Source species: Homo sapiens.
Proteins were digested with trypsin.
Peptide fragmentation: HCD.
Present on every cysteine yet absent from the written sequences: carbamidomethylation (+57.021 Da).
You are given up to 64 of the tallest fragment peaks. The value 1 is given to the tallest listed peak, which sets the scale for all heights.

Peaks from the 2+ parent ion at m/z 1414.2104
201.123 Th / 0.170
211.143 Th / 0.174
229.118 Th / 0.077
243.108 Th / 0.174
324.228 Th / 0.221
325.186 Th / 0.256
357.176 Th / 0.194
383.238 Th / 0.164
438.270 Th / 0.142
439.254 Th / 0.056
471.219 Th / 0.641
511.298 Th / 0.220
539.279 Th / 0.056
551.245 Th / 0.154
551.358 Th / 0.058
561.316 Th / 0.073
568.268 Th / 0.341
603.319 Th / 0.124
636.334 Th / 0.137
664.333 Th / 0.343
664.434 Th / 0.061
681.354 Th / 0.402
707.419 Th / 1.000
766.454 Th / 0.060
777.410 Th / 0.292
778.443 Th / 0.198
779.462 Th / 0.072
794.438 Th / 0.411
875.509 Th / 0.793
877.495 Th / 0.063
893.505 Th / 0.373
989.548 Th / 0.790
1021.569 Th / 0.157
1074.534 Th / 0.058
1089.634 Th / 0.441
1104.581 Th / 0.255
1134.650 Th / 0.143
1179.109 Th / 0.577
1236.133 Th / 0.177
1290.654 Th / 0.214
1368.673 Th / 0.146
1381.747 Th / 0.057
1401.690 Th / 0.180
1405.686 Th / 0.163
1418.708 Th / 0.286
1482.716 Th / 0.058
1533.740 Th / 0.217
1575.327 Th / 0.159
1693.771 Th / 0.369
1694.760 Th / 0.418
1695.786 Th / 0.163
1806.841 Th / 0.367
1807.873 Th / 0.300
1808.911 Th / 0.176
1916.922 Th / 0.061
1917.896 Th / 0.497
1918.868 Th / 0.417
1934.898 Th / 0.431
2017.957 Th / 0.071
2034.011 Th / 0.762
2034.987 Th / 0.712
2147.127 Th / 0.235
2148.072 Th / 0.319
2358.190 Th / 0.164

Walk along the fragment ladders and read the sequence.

The neutral mass of the precursor (m/z 1414.2104, 2+) is 2826.406 Da.

y series, C-terminal end first, starting from the mass of water plus a proton (19.018):
y(n) 383.238: +364.220 = a gap, not read here
y(n) 511.298: +128.060 = Q
y(n) 707.419: +196.121 = a gap, perhaps P + V
y(n) 875.509: +168.090 = a gap, perhaps A + P
y(n) 989.548: +114.039 = N
y(n) 1104.581: +115.033 = D
y(n) 1290.654: +186.073 = W
y(n) 1418.708: +128.054 = Q
y(n) 1533.740: +115.032 = D
y(n) 1693.771: +160.031 = C(+57.02)
y(n) 1806.841: +113.070 = L/I
y(n) 1934.898: +128.057 = Q
Remaining mass between the last y ion and MH+: 892.52 = a gap, not read here

b series, read from the N-terminus, beginning at a proton (1.007):
b2 229.118: +228.111 = a gap, perhaps D + L/I, or E + V, or M + P
b3 357.176: +128.058 = Q
b4 471.219: +114.043 = N
b5 568.268: +97.049 = P
b6 681.354: +113.086 = L/I
b7 794.438: +113.084 = L/I
b8 893.505: +99.067 = V
b9 1021.569: +128.064 = Q
b10 1134.650: +113.081 = L/I

The steps fix <228.111>QNPLLVQLCDQWDN<168.090><196.121>Q<364.220>, where a mass stands for residues that they leave open. Each L may be isoleucine.

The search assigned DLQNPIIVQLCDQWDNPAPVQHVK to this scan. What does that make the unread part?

228.111 = DL (calculated 228.111)
168.090 = PA (calculated 168.090)
196.121 = PV (calculated 196.121)
364.220 = HVK (calculated 364.222)
The whole peptide comes to 2826.412 Da, against 2826.406 measured.

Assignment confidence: 99%
What each peak is:
* 383.238 = y3
* 511.298 = y4
* 707.419 = y6
* 875.509 = y8
* 989.548 = y9
* 1104.581 = y10
* 1290.654 = y11
* 1418.708 = y12
* 1533.740 = y13
* 1693.771 = y14
* 1806.841 = y15
* 1934.898 = y16
* 1179.109 = y20^2+
* 1236.133 = y21^2+
* 229.118 = b2
* 357.176 = b3
* 471.219 = b4
* 568.268 = b5
* 681.354 = b6
* 794.438 = b7
* 893.505 = b8
* 1021.569 = b9
* 1134.650 = b10
* 1401.690 = y12-NH3
* 1917.896 = y16-NH3
* 551.245 = b5-NH3
* 664.333 = b6-NH3
* 777.410 = b7-NH3
* 201.123 = a2
* 1405.686 = prec-NH3^2+
* 211.143 = int PI
* 243.108 = int QN
* 324.228 = int PII
* 325.186 = int NPI
* 438.270 = int NPII
* 561.316 = int PVQHV
* 664.434 = int PIIVQL
* 1694.760 = y14 isotope